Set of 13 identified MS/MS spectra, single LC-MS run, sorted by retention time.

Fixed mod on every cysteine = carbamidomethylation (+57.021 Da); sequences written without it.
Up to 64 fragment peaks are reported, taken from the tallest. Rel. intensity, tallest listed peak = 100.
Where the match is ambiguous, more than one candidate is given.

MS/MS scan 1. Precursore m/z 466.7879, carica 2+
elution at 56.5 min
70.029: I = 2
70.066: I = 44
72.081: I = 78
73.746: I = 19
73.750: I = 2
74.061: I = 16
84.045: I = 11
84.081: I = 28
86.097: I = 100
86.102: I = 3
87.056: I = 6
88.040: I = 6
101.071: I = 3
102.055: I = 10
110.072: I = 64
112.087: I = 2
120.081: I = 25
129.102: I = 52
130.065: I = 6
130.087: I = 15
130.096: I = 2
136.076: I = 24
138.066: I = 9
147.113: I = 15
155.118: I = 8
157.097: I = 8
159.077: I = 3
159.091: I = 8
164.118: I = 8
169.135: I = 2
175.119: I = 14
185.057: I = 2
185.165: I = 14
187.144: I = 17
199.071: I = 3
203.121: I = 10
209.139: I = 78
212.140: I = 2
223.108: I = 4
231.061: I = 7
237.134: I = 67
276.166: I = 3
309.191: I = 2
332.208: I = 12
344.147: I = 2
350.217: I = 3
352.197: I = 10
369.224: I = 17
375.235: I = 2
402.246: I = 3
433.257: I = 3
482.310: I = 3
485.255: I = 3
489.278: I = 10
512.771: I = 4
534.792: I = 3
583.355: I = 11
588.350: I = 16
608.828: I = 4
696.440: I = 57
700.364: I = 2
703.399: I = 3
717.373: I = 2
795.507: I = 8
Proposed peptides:
- HVLTIPPR (99%)
Explained peaks: 175.119 (y1); 369.224 (y3); 482.310 (y4); 583.355 (y5); 696.440 (y6); 795.507 (y7); 237.134 (b2); 350.217 (b3); 352.197 (y3-17); 332.208 (b3-18); 433.257 (b4-18); 209.139 (a2); 70.066 (imm P); 72.081 (imm V); 74.061 (imm T); 86.097 (imm L/I); 110.072 (imm H); 112.087 (imm R-17)

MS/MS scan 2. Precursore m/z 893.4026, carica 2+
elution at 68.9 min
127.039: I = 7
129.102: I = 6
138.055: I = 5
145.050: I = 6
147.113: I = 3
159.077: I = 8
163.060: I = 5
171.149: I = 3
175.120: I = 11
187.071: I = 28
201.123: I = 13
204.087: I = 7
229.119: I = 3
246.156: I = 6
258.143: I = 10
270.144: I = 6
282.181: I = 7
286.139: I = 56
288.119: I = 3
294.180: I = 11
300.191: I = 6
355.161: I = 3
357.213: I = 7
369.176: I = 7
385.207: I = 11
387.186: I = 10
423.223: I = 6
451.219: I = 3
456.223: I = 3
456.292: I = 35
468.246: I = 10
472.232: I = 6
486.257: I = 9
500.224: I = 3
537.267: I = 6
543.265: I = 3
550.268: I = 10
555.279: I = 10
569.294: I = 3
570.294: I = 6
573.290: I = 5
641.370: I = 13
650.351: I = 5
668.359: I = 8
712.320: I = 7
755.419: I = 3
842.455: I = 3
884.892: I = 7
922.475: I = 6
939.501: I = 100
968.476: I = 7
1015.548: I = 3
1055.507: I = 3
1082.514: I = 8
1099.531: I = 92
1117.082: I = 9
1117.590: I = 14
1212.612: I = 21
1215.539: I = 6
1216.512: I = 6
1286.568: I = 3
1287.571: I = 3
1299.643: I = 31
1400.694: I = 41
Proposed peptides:
- FTNHACSPTAEFEFK (90%)
Explained peaks: 147.113 (y1); 294.180 (y2); 423.223 (y3); 570.294 (y4); 968.476 (y8); 1055.507 (y9); 1215.539 (y10); 1286.568 (y11); 712.320 (y12^2); 500.224 (b4); 1216.512 (b11); 129.102 (y1-18); 472.232 (a4); 884.892 (prec-17^2); 1287.571 (y11 M+1)

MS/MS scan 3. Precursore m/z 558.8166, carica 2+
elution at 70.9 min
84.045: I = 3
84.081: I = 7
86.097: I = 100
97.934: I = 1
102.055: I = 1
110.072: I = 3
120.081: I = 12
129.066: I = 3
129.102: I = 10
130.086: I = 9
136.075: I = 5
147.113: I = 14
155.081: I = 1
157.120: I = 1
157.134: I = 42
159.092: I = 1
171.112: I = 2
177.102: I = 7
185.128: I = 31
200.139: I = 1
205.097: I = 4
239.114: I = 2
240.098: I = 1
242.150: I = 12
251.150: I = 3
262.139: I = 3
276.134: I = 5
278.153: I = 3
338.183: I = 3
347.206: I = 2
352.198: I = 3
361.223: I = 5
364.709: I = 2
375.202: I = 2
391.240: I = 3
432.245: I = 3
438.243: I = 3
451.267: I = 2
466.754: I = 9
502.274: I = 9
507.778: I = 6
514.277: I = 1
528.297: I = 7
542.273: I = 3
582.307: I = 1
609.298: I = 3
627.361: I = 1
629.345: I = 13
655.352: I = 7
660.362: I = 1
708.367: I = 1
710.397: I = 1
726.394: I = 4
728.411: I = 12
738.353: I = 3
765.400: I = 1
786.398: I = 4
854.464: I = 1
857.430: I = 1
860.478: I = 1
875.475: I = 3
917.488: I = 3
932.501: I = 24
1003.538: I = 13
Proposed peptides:
- IAGFVTHLMK (99%)
Explained peaks: 147.113 (y1); 278.153 (y2); 391.240 (y3); 528.297 (y4); 629.345 (y5); 728.411 (y6); 364.709 (y6^2); 875.475 (y7); 438.243 (y7^2); 932.501 (y8); 466.754 (y8^2); 1003.538 (y9); 502.274 (y9^2); 185.128 (b2); 242.150 (b3); 726.394 (b7); 129.102 (y1-18); 130.086 (y1-17); 710.397 (y6-18); 157.134 (a2); 129.066 (internal-AG); 177.102 (internal-GF-28); 205.097 (internal-GF); 239.114 (internal-TH); 251.150 (internal-HL); 276.134 (internal-AGF); 338.183 (internal-VTH); 352.198 (internal-THL); 375.202 (internal-AGFV); 451.267 (internal-VTHL); 84.081 (imm K-17); 86.097 (imm L/I); 110.072 (imm H); 120.081 (imm F)

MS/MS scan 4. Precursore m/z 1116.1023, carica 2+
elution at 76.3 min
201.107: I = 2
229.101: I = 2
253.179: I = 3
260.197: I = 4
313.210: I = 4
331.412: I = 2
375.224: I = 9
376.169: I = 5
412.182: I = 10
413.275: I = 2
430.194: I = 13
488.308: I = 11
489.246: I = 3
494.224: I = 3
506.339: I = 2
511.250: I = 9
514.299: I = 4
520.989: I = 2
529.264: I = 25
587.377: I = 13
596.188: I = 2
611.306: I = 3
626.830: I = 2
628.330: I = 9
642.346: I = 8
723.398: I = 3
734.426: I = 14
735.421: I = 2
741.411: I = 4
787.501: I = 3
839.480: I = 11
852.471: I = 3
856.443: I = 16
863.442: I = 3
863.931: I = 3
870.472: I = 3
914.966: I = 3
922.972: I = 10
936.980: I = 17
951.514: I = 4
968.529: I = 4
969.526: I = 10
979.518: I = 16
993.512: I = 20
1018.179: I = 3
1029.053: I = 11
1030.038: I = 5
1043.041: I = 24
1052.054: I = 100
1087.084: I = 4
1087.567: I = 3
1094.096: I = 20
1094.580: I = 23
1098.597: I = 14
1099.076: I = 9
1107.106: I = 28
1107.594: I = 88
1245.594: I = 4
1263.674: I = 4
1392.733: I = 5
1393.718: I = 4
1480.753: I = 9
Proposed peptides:
- RRGQVLEESNVAGTPMFIVK (90%)
Explained peaks: 506.339 (y4); 734.426 (y6); 1263.674 (y12); 1392.733 (y13); 313.210 (b2); 839.480 (b7); 968.529 (b8); 863.442 (b16^2); 936.980 (b17^2); 993.512 (b18^2); 1043.041 (b19^2); 922.972 (y17-17^2); 1029.053 (y19-18^2); 951.514 (b8-17); 1480.753 (b14-17); 1107.106 (prec-18^2); 1107.594 (prec-17^2); 376.169 (internal-PMF); 430.194 (internal-ESNV)

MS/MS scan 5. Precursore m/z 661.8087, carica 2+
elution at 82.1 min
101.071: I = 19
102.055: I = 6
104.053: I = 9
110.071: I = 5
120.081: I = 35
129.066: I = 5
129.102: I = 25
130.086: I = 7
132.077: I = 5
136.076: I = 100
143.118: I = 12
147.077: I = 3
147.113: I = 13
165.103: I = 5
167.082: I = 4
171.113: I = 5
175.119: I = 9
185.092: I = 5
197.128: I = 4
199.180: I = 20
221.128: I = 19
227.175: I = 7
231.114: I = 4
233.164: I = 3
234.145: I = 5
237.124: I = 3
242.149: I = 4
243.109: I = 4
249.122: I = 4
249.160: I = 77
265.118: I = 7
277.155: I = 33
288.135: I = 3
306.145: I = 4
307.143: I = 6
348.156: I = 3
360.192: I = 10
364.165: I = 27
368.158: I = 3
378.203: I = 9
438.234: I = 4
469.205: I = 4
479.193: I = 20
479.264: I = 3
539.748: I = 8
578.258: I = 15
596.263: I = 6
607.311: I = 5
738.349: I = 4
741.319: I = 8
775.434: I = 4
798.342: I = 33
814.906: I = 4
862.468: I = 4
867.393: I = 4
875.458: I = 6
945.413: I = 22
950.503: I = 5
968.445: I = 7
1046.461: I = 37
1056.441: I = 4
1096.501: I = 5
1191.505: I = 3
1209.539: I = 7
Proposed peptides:
- IYTFGYVDGCK (99%)
Explained peaks: 147.113 (y1); 307.143 (y2); 364.165 (y3); 479.193 (y4); 578.258 (y5); 741.319 (y6); 798.342 (y7); 945.413 (y8); 1046.461 (y9); 277.155 (b2); 378.203 (b3); 129.102 (y1-18); 130.086 (y1-17); 1191.505 (y10-18); 596.263 (y10-18^2); 360.192 (b3-18); 249.160 (a2); 221.128 (internal-TF-28); 231.114 (internal-TF-18); 237.124 (internal-YT-28); 249.122 (internal-TF); 265.118 (internal-YT); 288.135 (internal-TFG-18); 306.145 (internal-TFG); 368.158 (internal-FGY); 469.205 (internal-YTFG); 120.081 (imm F); 136.076 (imm Y)

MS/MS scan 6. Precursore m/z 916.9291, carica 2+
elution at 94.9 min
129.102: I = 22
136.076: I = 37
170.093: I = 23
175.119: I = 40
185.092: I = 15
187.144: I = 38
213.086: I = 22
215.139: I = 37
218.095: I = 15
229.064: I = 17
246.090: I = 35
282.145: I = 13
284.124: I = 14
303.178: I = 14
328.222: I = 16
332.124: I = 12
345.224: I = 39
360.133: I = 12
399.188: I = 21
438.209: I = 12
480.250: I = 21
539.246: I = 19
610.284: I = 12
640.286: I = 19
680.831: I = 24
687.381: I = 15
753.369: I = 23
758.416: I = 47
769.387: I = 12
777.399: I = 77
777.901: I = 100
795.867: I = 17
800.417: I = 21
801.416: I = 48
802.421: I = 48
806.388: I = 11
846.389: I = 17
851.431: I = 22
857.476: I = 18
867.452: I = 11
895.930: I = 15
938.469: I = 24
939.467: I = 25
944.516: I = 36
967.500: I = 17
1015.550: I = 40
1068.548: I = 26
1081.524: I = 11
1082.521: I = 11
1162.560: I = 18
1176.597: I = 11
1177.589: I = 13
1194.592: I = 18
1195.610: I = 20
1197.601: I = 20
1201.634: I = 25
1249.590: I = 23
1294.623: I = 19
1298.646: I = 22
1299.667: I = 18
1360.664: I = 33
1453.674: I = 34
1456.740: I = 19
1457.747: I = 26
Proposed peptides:
- EGYGQTETTLLCGTFR (99%)
Explained peaks: 175.119 (y1); 480.250 (y4); 640.286 (y5); 753.369 (y6); 967.500 (y8); 1068.548 (y9); 1197.601 (y10); 1298.646 (y11); 332.124 (b3-18); 136.076 (imm Y)

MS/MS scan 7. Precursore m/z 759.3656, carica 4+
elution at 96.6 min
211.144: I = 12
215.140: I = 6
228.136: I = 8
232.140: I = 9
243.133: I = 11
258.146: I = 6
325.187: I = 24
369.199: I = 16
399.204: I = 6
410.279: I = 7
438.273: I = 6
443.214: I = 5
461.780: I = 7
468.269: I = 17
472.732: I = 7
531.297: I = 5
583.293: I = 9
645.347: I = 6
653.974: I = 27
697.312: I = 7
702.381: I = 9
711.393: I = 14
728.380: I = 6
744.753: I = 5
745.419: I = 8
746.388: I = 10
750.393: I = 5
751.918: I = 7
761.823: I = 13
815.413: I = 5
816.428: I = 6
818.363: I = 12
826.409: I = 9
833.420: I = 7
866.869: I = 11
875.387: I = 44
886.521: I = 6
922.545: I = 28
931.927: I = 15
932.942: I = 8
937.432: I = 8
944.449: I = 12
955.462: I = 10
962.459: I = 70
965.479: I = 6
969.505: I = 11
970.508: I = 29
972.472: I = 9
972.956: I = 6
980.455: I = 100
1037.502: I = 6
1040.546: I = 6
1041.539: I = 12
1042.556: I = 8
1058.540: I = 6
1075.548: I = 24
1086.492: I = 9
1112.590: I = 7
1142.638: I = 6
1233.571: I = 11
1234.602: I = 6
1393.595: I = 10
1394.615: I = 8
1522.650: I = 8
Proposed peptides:
- KLMSANTSEIPINIECFMEDKDVHGR (99%)
Explained peaks: 232.140 (y2); 369.199 (y3); 468.269 (y4); 583.293 (y5); 711.393 (y6); 826.409 (y7); 955.462 (y8); 1086.492 (y9); 1233.571 (y10); 1393.595 (y11); 697.312 (y11^2); 1522.650 (y12); 761.823 (y12^2); 818.363 (y13^2); 875.387 (y14^2); 931.927 (y15^2); 980.455 (y16^2); 653.974 (y16^3); 531.297 (b5); 645.347 (b6); 746.388 (b7); 833.420 (b8); 962.459 (b9); 1075.548 (b10); 866.869 (y14-17^2); 728.380 (b7-18); 815.413 (b8-18); 944.449 (b9-18); 472.732 (b9-18^2); 211.144 (internal-IP); 215.140 (internal-EI-28); 228.136 (internal-IN); 243.133 (internal-EI); 325.187 (internal-PIN); 438.273 (internal-IPIN)

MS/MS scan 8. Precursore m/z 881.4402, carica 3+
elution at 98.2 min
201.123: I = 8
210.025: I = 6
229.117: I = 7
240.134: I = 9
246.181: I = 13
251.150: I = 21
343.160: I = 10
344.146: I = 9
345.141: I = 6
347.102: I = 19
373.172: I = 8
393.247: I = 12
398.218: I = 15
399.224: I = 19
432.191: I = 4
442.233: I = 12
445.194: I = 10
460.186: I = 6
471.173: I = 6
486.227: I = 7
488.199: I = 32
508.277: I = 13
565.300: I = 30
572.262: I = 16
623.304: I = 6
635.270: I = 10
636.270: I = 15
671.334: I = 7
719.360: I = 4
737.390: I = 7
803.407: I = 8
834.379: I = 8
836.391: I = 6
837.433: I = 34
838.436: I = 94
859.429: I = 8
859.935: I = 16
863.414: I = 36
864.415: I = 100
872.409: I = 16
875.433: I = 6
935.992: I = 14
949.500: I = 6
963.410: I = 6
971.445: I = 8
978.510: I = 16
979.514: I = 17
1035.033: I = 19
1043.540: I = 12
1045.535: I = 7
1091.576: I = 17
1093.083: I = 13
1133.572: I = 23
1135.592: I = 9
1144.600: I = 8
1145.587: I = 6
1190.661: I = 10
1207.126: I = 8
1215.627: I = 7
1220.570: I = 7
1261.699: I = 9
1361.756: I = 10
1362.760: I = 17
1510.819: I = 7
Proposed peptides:
- DLRLPTDAYVAVEEVHDDGTPTTK (90%)
Explained peaks: 719.360 (y7); 834.379 (y8); 971.445 (y9); 486.227 (y9^2); 229.117 (b2); 1045.535 (b9); 1144.600 (b10); 1215.627 (b11); 872.409 (y16-17^2); 201.123 (a2); 875.433 (prec-18^3)

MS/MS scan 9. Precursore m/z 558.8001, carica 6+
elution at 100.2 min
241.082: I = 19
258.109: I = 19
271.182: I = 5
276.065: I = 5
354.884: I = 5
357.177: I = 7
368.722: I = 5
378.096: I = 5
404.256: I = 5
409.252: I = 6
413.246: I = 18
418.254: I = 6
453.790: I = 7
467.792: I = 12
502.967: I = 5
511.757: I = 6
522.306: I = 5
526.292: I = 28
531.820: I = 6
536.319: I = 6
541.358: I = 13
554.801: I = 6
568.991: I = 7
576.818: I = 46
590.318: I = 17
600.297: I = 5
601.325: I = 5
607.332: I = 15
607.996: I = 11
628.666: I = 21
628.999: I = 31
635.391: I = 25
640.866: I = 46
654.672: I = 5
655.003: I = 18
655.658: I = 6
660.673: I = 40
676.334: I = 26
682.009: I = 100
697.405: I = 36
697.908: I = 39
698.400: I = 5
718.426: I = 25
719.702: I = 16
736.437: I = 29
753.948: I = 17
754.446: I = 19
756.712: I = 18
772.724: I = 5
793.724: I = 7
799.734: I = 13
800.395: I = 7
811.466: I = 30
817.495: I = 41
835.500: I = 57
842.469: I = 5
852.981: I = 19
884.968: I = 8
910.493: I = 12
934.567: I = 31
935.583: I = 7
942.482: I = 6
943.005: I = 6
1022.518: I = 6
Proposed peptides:
- VTLAHLTVVQELCDM(+15.99)DLLKTPEHFPIRR (99%)
Explained peaks: 541.358 (y4); 271.182 (y4^2); 413.246 (y6^2); 526.292 (y8^2); 576.818 (y9^2); 640.866 (y10^2); 697.405 (y11^2); 753.948 (y12^2); 502.967 (y12^3); 811.466 (y13^2); 884.968 (y14^2); 590.318 (y14^3); 942.482 (y15^2); 628.666 (y15^3); 1022.518 (y16^2); 682.009 (y16^3); 719.702 (y17^3); 522.306 (b5); 635.391 (b6); 736.437 (b7); 368.722 (b7^2); 835.500 (b8); 418.254 (b8^2); 934.567 (b9); 467.792 (b9^2); 531.820 (b10^2); 852.981 (y14-64^2); 910.493 (y15-64^2); 718.426 (b7-18); 817.495 (b8-18); 409.252 (b8-18^2); 258.109 (internal-QE); 276.065 (internal-CD); 357.177 (internal-VQE); 378.096 (internal-DM(+15.99)D); 628.999 (y15^3 M+1); 697.908 (y11^2 M+1); 754.446 (y12^2 M+1)

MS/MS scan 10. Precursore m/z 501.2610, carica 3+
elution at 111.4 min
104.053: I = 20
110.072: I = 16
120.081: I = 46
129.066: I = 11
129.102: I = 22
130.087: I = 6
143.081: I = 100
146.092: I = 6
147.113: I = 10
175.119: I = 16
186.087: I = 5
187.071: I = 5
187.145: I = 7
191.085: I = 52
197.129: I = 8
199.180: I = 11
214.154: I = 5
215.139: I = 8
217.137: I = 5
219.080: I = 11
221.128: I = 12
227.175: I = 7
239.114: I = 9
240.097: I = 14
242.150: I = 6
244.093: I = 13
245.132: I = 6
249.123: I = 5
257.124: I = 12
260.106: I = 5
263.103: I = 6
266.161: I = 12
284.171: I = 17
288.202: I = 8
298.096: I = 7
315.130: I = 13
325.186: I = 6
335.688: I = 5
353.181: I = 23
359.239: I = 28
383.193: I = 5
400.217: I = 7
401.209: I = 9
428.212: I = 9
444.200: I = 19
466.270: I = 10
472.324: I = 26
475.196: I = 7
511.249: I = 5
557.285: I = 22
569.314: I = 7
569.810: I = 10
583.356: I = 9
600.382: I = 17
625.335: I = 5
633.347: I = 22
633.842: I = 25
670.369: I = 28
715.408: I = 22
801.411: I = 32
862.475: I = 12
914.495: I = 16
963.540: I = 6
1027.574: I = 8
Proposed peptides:
- SMQQLLMLLCHK (99%)
Explained peaks: 147.113 (y1); 284.171 (y2); 444.200 (y3); 557.285 (y4); 670.369 (y5); 335.688 (y5^2); 801.411 (y6); 401.209 (y6^2); 914.495 (y7); 1027.574 (y8); 219.080 (b2); 475.196 (b4); 129.102 (y1-18); 130.087 (y1-17); 266.161 (y2-18); 569.810 (y9-17^2); 633.842 (y10-17^2); 191.085 (a2); 104.053 (imm M); 110.072 (imm H)

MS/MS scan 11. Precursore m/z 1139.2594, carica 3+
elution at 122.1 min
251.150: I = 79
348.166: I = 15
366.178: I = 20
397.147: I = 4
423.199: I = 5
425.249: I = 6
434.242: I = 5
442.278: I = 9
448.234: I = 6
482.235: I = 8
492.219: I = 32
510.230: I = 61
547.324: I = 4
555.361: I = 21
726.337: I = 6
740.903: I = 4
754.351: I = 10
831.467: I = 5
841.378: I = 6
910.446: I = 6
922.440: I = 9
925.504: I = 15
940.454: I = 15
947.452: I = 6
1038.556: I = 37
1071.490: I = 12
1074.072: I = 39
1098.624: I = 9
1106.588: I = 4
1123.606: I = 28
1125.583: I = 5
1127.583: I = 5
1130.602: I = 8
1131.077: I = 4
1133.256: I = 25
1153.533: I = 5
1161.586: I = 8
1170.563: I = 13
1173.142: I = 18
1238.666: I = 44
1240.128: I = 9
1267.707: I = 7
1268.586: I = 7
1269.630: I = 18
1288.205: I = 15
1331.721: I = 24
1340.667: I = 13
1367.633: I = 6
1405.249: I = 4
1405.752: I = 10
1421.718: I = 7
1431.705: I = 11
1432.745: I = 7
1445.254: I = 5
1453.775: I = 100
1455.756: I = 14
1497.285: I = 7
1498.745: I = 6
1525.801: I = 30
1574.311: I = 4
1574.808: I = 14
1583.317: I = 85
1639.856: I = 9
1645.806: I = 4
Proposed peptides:
- HIDGSPFSVMVVAPEANAIGRPCGVGLEIPGLR (99%)
Explained peaks: 442.278 (y4); 555.361 (y5); 740.903 (y14^2); 925.504 (y18^2); 1038.556 (y20^2); 1074.072 (y21^2); 1123.606 (y22^2); 1173.142 (y23^2); 1238.666 (y24^2); 1288.205 (y25^2); 1331.721 (y26^2); 1405.249 (y27^2); 1453.775 (y28^2); 1497.285 (y29^2); 1525.801 (y30^2); 1583.317 (y31^2); 1639.856 (y32^2); 251.150 (b2); 366.178 (b3); 423.199 (b4); 510.230 (b5); 754.351 (b7); 841.378 (b8); 940.454 (b9); 1071.490 (b10); 1170.563 (b11); 1269.630 (b12); 1340.667 (b13); 425.249 (y4-17); 1445.254 (y28-17^2); 1574.311 (y31-18^2); 1574.808 (y31-17^2); 348.166 (b3-18); 492.219 (b5-18); 922.440 (b9-18); 482.235 (a5); 1133.256 (prec-18^3); 1405.752 (y27^2 M+1)

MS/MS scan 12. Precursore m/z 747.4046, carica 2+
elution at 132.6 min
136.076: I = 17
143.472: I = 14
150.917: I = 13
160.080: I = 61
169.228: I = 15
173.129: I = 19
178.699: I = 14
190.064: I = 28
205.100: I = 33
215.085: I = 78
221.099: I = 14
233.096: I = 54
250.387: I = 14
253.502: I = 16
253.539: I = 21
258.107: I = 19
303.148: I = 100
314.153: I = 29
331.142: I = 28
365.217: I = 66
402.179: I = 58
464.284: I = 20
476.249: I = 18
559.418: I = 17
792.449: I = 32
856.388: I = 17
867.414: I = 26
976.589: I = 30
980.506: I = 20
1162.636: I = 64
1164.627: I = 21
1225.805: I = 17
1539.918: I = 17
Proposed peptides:
- MTVGEALTNLVFAK (90%)
Explained peaks: 365.217 (y3); 464.284 (y4); 792.449 (y7); 976.589 (y9); 1162.636 (y11); 233.096 (b2); 215.085 (b2-18); 314.153 (b3-18); 205.100 (a2); 258.107 (internal-GEA)

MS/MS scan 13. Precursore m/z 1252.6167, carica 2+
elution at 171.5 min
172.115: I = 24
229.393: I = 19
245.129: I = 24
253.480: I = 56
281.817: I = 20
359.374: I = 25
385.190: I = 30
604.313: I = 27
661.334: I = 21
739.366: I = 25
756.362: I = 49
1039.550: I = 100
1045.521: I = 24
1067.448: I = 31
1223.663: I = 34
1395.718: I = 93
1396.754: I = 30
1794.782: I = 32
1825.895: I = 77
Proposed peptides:
- MLGTLYGNCVGDAIGLLTEFMTK (90%)
Explained peaks: 756.362 (y6); 1039.550 (y9); 1223.663 (y11); 1395.718 (y13); 1825.895 (y17); 245.129 (b2); 385.190 (b4-18); 661.334 (b6-18)

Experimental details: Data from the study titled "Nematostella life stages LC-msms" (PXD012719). This one is from Nematostella vectensis. Proteolysis was carried out with trypsin. The instrument in this experiment was Q Exactive; ions were fragmented by HCD.